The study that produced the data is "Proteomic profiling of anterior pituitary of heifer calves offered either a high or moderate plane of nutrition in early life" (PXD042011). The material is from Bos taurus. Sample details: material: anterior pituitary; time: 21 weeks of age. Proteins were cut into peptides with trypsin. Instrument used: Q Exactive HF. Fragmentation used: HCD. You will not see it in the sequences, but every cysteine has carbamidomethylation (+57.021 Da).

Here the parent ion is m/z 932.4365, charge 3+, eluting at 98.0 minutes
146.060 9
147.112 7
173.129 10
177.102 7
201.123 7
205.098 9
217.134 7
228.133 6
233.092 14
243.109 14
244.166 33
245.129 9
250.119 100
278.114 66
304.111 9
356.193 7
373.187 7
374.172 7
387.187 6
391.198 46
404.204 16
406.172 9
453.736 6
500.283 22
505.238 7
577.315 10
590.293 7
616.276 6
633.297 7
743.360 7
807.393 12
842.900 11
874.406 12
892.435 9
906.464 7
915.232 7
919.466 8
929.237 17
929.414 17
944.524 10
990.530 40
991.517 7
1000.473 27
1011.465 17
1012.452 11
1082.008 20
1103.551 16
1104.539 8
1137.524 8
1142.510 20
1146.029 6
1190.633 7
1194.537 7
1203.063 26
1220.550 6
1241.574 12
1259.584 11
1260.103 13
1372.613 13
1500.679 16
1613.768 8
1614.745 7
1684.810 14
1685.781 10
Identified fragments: 147.112 y1; 228.133 internal-IN; 243.109 internal-NQ; 244.166 y2; 250.119 a2; 278.114 b2; 356.193 internal-INQ; 373.187 b3-H2O; 374.172 b3-NH3; 387.187 internal-SEVA; 391.198 b3; 406.172 internal-NQY; 500.283 y4; 505.238 b4; 616.276 b5-NH3; 633.297 b5; 743.360 y6; 807.393 y13^2+; 842.900 y14^2+; 874.406 y7; 892.435 y15^2+; 1000.473 y17^2+; 1011.465 y8; 1012.452 b8; 1082.008 y18^2+; 1137.524 y19-NH3^2+; 1142.510 y9; 1146.029 y19^2+; 1194.537 y20-NH3^2+; 1203.063 y20^2+; 1241.574 y10; 1259.584 y21^2+; 1372.613 y11; 1500.679 y12; 1613.768 y13; 1684.810 y14
Rank 1: NYINQYSEVAIQMVMHMQDQQPK
Confidence: confident
Molecular formula: C120H187N33O38S3
Calculated monoisotopic mass: 2794.2877 Da
Matched intensity: 68%
From protein: Isoform 2 of Prosaposin (PSAP, P26779-2)
Precursor neutral mass: 2794.288 Da